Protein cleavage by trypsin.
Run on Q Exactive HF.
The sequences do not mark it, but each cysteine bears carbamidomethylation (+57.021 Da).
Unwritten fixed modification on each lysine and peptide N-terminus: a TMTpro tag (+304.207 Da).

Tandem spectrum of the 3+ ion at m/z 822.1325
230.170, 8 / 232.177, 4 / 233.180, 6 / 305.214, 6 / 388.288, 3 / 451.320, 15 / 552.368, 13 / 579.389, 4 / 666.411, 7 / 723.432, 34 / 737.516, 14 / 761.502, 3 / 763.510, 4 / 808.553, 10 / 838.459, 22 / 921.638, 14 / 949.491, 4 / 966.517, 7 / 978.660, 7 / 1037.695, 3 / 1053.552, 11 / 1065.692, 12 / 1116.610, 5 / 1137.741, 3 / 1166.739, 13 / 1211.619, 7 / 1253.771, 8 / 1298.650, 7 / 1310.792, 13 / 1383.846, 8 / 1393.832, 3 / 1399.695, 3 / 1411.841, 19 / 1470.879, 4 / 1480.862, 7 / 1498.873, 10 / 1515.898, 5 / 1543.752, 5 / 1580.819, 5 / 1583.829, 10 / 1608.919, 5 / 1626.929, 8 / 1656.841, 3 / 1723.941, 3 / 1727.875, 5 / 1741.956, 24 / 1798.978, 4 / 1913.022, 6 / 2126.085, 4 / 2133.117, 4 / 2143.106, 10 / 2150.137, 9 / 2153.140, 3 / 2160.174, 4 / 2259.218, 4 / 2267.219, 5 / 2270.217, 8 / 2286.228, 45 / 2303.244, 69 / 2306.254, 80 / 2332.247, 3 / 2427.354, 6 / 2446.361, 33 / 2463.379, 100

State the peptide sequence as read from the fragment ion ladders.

Precursor m/z 822.1325 at 3+ works out to 2463.376 Da neutral mass.

The y ladder begins at 19.018 (water plus a proton) and is read from the C-terminus:
y1 451.320: +432.302 = K(+304.21)
y2 552.368: +101.048 = T
y3 666.411: +114.043 = N
y4 723.432: +57.021 = G
y5 838.459: +115.027 = D
y6 966.517: +128.058 = Q
y7 1053.552: +87.035 = S
y9 1211.619: +158.067 = a gap, perhaps A + S, or G + T
y10 1298.650: +87.031 = S
y11 1399.695: +101.045 = T
y13 1543.752: +144.057 = a gap, perhaps G + S
y14 1656.841: +113.089 = L/I
y15 1727.875: +71.034 = A
Interval from the last y ion to the full peptide (MH+): 736.51 = K(+304.21) with the terminal +304.21

b-ion ladder, read starting at the N-terminus, from a single proton (1.007):
b1 737.516: +736.509 = K(+304.21) with the terminal +304.21
b2 808.553: +71.037 = A
b3 921.638: +113.085 = L/I
b4 978.660: +57.022 = G
b5 1065.692: +87.032 = S
b6 1166.739: +101.047 = T
b7 1253.771: +87.032 = S
b8 1310.792: +57.021 = G
b9 1411.841: +101.049 = T
b10 1498.873: +87.032 = S
b11 1626.929: +128.056 = Q
b12 1741.956: +115.027 = D
b13 1798.978: +57.022 = G
b14 1913.022: +114.044 = N
The last b ion falls 533.35 short of MH+ minus water, which corresponds to a gap, perhaps K(+304.21) + T

Peptide: KALGSTSGTSQDGNTK | calculated mass: 2463.375 Da. Note that the steps do not separate L from I.

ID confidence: very high
Annotated peaks:
305.214  cleaved tag
451.320  y1
552.368  y2
666.411  y3
723.432  y4
737.516  b1
808.553  b2
838.459  y5
921.638  b3
949.491  y6-17
966.517  y6
978.660  b4
1037.695  a5
1053.552  y7
1065.692  b5
1166.739  b6
1211.619  y9
1253.771  b7
1298.650  y10
1310.792  b8
1383.846  a9
1393.832  b9-18
1399.695  y11
1411.841  b9
1470.879  a10
1480.862  b10-18
1498.873  b10
1543.752  y13
1608.919  b11-18
1626.929  b11
1656.841  y14
1723.941  b12-18
1727.875  y15
1741.956  b12
1798.978  b13
1913.022  b14